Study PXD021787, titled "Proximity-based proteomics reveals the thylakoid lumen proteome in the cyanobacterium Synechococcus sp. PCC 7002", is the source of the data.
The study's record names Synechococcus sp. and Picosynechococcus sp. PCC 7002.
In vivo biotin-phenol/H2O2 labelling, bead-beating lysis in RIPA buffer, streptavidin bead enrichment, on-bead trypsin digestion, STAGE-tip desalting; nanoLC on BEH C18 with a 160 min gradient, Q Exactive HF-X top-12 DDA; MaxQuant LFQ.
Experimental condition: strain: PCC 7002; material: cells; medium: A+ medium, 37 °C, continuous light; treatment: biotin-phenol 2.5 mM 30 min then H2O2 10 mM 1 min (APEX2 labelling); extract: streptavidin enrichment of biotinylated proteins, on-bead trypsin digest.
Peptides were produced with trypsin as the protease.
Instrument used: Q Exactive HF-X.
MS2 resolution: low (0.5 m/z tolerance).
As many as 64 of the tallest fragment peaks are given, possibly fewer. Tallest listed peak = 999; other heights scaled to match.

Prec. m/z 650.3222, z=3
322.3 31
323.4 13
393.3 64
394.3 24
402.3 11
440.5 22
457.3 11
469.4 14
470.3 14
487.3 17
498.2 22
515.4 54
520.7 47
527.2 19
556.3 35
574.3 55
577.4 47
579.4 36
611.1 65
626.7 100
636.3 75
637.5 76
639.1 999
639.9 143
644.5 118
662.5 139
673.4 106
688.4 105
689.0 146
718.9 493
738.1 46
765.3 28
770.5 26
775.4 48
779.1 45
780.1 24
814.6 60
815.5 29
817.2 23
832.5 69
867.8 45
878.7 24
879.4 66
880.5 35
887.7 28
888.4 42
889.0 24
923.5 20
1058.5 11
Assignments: {"y2": 322.3, "y3": 393.3, "y3 13C": 394.3, "b6-H2O": 556.3, "b6": 574.3, "y4": 579.4, "y5": 636.3, "y12^2+": 639.1, "precursor-H2O^3+": 644.5, "b7": 673.4, "y13^2+": 688.4, "y14^2+": 738.1, "b17^2+": 814.6, "y7": 879.4, "y7 13C": 880.5}
Possible sequences:
1) NTTSAVVGPSGVNEGWAFR	very strong, 99%
Mass error: +0.5 ppm
Intensity explained: 49%
Backbone bonds with an ion: 8 of 18
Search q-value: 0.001
Neutral mass: 1947.945 Da
Stretches of unproven order: N1-A5, G8-V12, N13-E14, F18-R19